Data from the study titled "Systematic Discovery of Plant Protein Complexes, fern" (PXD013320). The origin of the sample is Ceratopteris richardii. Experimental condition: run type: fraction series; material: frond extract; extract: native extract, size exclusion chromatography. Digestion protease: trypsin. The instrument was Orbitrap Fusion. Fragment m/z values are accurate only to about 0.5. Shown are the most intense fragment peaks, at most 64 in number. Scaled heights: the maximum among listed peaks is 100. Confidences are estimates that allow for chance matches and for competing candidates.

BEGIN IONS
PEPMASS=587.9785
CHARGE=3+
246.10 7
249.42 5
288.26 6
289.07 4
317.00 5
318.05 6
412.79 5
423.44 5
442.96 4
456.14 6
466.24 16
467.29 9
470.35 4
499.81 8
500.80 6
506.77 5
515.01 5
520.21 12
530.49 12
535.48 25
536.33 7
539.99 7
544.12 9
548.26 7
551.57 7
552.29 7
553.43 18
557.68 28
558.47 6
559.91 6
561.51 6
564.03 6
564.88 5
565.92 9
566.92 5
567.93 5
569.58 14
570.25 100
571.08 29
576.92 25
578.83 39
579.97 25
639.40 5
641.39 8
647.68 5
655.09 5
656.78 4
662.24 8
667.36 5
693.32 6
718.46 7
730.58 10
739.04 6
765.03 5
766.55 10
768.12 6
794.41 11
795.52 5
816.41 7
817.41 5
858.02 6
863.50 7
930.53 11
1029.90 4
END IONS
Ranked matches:
  M(+15.99)IAPIVDELAVQYAGR [0.90]
Modified residues: oxidation on M1
Monoisotopic mass: 1760.9131 Da
Precursor error: +0.3 ppm
Explained intensity: 14%
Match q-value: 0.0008
Order not fixed by the main ion series: M1-P4, I5-V6, D7-L9, V11-Q12, A14-G15
Interpreted peaks: [(535.48, "b10^2"), (466.24, "y4"), (794.41, "b15^2"), (730.58, "b13^2"), (641.39, "b6"), (499.81, "b9^2"), (561.51, "y10^2"), (693.32, "y6"), (667.36, "y12^2")]